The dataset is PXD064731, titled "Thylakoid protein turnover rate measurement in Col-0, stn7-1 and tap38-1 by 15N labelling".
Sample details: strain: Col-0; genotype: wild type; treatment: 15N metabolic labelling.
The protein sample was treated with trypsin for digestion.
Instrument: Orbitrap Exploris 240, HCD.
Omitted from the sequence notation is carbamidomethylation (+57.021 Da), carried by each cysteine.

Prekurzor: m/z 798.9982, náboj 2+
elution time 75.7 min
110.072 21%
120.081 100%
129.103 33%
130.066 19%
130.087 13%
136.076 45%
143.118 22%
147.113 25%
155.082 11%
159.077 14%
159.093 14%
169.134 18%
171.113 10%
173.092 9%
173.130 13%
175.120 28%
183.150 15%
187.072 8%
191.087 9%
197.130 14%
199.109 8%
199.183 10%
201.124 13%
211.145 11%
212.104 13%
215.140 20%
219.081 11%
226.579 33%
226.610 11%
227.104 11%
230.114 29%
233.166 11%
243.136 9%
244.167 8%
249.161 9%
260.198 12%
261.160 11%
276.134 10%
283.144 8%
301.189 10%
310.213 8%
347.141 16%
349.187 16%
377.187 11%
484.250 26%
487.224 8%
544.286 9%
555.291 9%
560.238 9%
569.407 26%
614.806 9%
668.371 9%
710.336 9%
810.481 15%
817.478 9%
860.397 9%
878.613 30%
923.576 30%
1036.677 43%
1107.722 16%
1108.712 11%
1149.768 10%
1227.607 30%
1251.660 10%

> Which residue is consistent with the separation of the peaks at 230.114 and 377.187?
The match is phenylalanine (F): gap 147.073, residue mass 147.068.

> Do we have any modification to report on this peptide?
None.

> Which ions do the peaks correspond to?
{"y1 +K": 147.113, "y2 +L": 260.198, "y5 +PVI": 569.407, "y8 +PVL": 878.613, "y10 +GT": 1036.677, "y11 +A": 1107.722, "b2 +TG": 159.077, "b3 +A": 230.114, "b4 +F": 377.187, "y1-18": 129.103, "y1-17": 130.087, "b3-18": 212.104, "a4": 349.187, "int. GAF": 276.134, "int. PVL": 310.213, "imm F": 120.081}

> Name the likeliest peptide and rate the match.
* TGAFLAGTPVLPVILK: very strong, 99%

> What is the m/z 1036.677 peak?
m/z 1036.677 represents y10, namely the last 10 residues (GTPVLPVILK), charge 1+.